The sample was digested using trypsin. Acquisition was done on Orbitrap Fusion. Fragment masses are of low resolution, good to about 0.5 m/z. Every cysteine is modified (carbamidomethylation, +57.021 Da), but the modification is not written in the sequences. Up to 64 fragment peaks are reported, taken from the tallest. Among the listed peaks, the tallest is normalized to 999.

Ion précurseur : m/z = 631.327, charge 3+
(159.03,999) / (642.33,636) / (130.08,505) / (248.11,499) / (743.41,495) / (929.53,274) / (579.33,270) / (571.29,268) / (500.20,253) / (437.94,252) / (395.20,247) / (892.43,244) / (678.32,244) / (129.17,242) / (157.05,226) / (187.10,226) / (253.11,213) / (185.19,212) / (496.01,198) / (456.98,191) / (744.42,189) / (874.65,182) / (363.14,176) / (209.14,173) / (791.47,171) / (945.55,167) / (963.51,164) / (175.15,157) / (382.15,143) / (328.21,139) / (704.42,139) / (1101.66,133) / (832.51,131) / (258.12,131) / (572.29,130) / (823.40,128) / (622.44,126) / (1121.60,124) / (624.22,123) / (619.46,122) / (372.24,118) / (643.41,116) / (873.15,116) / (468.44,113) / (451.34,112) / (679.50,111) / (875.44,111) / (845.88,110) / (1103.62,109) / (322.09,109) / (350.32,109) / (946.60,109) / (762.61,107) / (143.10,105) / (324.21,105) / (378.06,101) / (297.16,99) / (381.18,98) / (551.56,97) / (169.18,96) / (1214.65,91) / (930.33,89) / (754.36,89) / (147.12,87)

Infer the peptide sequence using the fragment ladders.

The 3+ precursor at m/z 631.327 corresponds to a neutral mass of 1890.959 Da.

y-ion series, C-terminus onward, starting at 19.018 (water plus a proton):
y1 147.12: +128.10 = K/Q
y2 248.11: +100.99 = T
y3 363.14: +115.03 = D
y4 500.20: +137.06 = H
y5 571.29: +71.09 = A
y6 642.33: +71.04 = A
y7 743.41: +101.08 = T
y8 929.53: +186.12 = W
y10 1101.66: +172.13 = maybe A + T, or D + G; order not shown
y11 1214.65: +112.99 = L/I
From the final y ion to the whole peptide (MH+): 677.32 = a gap, not read here

b series from the N-terminal end, starting value H+ (1.007):
b2 185.19: +184.18 = maybe A + L/I, or P + S; order not shown
b(n) 579.33: +394.14 = a gap, not read here
b(n) 678.32: +98.99 = V
b(n) 791.47: +113.15 = L/I
b(n) 892.43: +100.96 = T
b(n) 963.51: +71.08 = A

These steps get as far as [gap 184.18][gap 394.14]VLTAWTAAHDT(K/Q), leaving the gaps open. Each L may be isoleucine.

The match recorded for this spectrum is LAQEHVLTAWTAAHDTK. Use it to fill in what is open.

184.18 = LA (calculated 184.121)
394.14 = QEH (calculated 394.160)
Its calculated mass is 1890.959 Da, and the precursor gives 1890.959.

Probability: 0.99
What each peak is: y1-NH3 = 130.08, y1 = 147.12, a2 or b3++ = 157.05, imm(W) = 159.03, b2 = 185.19, y2 = 248.11, y3 = 363.14, y7++ = 372.24, b8-H2O++ = 437.94, y4 = 500.20, y10++ = 551.56, y5 = 571.29, y5 13C = 572.29, b5 = 579.33, y6 = 642.33, y6 13C = 643.41, b6 = 678.32, b6 13C = 679.50, y7 = 743.41, y7 13C = 744.42, b7 = 791.47, b15++ = 823.40, b8 = 892.43, y8 = 929.53, y8 13C = 930.33, b9-H2O = 945.55, b9-H2O 13C = 946.60, b9 = 963.51, y10 = 1101.66, y11 = 1214.65